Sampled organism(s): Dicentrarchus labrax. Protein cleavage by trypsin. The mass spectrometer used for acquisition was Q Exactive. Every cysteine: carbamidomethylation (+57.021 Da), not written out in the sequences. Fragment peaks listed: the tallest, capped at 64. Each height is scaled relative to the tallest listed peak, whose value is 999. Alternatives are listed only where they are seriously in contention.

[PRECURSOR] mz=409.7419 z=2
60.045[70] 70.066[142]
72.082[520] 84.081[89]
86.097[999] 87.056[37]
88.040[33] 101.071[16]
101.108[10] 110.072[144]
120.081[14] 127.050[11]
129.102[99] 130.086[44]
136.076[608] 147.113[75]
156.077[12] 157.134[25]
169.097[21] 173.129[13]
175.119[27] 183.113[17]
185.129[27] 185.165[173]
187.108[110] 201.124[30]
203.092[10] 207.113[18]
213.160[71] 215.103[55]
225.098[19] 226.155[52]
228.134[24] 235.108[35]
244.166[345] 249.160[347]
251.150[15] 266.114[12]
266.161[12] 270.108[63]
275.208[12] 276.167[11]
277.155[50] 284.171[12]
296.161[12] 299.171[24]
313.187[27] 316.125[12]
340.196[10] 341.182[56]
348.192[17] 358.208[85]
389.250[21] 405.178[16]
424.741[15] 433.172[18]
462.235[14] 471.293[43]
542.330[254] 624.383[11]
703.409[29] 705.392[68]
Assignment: LYALNPK (prob. 99%)
Backbone bonds with an ion: 6 of 6 | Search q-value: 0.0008 | Neutral mass: 817.469 Da
Peak labels:
60.045[70] [unassigned] 70.066[142] [immonium P]
72.082[520] [unassigned] 84.081[89] [immonium K-NH3]
86.097[999] [immonium L/I] 87.056[37] [immonium N]
88.040[33] [unassigned] 101.071[16] [unassigned]
101.108[10] [immonium K] 110.072[144] [unassigned]
120.081[14] [unassigned] 127.050[11] [unassigned]
129.102[99] [y1-H2O] 130.086[44] [y1-NH3]
136.076[608] [immonium Y] 147.113[75] [y1]
156.077[12] [unassigned] 157.134[25] [internal AL-CO]
169.097[21] [unassigned] 173.129[13] [unassigned]
175.119[27] [unassigned] 183.113[17] [unassigned]
185.129[27] [internal AL] 185.165[173] [unassigned]
187.108[110] [unassigned] 201.124[30] [unassigned]
203.092[10] [unassigned] 207.113[18] [internal YA-CO]
213.160[71] [unassigned] 215.103[55] [unassigned]
225.098[19] [unassigned] 226.155[52] [y2-H2O]
228.134[24] [internal LN] 235.108[35] [internal YA]
244.166[345] [y2] 249.160[347] [a2]
251.150[15] [unassigned] 266.114[12] [unassigned]
266.161[12] [unassigned] 270.108[63] [unassigned]
275.208[12] [unassigned] 276.167[11] [unassigned]
277.155[50] [b2] 284.171[12] [unassigned]
296.161[12] [unassigned] 299.171[24] [internal ALN]
313.187[27] [unassigned] 316.125[12] [unassigned]
340.196[10] [y3-H2O] 341.182[56] [y3-NH3]
348.192[17] [b3] 358.208[85] [y3]
389.250[21] [unassigned] 405.178[16] [unassigned]
424.741[15] [unassigned] 433.172[18] [unassigned]
462.235[14] [internal YALN] 471.293[43] [y4]
542.330[254] [y5] 624.383[11] [unassigned]
703.409[29] [unassigned] 705.392[68] [y6]